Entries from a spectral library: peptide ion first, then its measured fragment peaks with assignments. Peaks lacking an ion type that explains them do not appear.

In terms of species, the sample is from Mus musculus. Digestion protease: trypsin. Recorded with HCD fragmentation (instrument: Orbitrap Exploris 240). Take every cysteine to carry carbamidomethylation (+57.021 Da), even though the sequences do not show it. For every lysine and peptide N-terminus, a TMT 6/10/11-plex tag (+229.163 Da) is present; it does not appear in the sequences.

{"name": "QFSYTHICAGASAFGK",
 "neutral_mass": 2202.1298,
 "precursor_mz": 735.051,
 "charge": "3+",
 "mz": [110.071, 856.440, 497.253, 755.392, 580.366, 866.493, 1097.561, 838.430, 738.434, 433.297, 230.170, 937.531, 651.402, 592.329, 488.248, 993.499, 633.810, 553.795, 376.276, 809.472, 828.445, 697.839, 358.229, 505.297, 136.076, 727.397, 1210.647, 965.505, 289.097, 737.382, 223.155, 669.329, 1106.585, 211.119, 574.319, 975.487, 232.075, 239.114, 767.869, 120.081, 274.121, 251.150, 360.133, 204.080, 1079.546, 733.357, 330.234, 564.332, 133.043, 848.482],
 "intensity": [100, 64, 29, 22, 21, 20, 20, 19, 19, 18, 15, 15, 13, 11, 11, 10, 9, 8, 8, 7, 6, 6, 6, 5, 5, 5, 4, 4, 4, 4, 3, 3, 3, 2, 2, 2, 2, 2, 2, 2, 2, 2, 2, 2, 1, 1, 1, 1, 1, 1],
 "ion": ["immonium H", "b5", "b6²⁺", "b4", "y3", "y7", "y9", "b5-H2O", "y5", "y2", "whole tag", "y8", "y4", "b3", "b6-H2O²⁺", "b6", "b8²⁺", "b7²⁺", "y1", "y6", "a5", "b10²⁺", "b1", "b2", "immonium Y", "a4", "y10", "a6", "internal CAG", "b4-H2O", "internal HI-CO", "b9²⁺", "b7", "internal TH-CO", "b3-H2O", "b6-H2O", "internal CA", "internal TH", "b12-H2O²⁺", "immonium F", "internal IC", "internal HI", "internal CAGA", "internal CA-CO", "y9-H2O", "b11²⁺", "a1", "a3", "immonium C(cam)", "y7-H2O"]}
Assignment confidence: very high, 99%

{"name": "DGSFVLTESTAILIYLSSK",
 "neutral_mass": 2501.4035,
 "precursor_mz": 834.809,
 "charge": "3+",
 "mz": [550.339, 848.470, 735.386, 120.081, 826.486, 230.170, 136.075, 376.275, 463.307, 663.422, 939.568, 636.318, 1078.556, 231.097, 1052.653, 949.519, 1337.679, 931.513, 213.087, 227.175, 199.180, 1450.767, 1319.667, 1266.641],
 "intensity": [100, 82, 81, 76, 75, 71, 68, 61, 56, 52, 34, 27, 19, 18, 17, 17, 17, 10, 10, 9, 8, 7, 6, 6],
 "ion": ["y3", "b6", "b5", "immonium F", "y5", "whole tag", "immonium Y", "y1", "y2", "y4", "y6", "b4", "b8", "internal TE", "y7", "b7", "b11", "b7-H2O", "internal TE-H2O", "internal IL", "internal IL-CO", "b12", "b11-H2O", "b10"]}
Assignment confidence: very high, 99%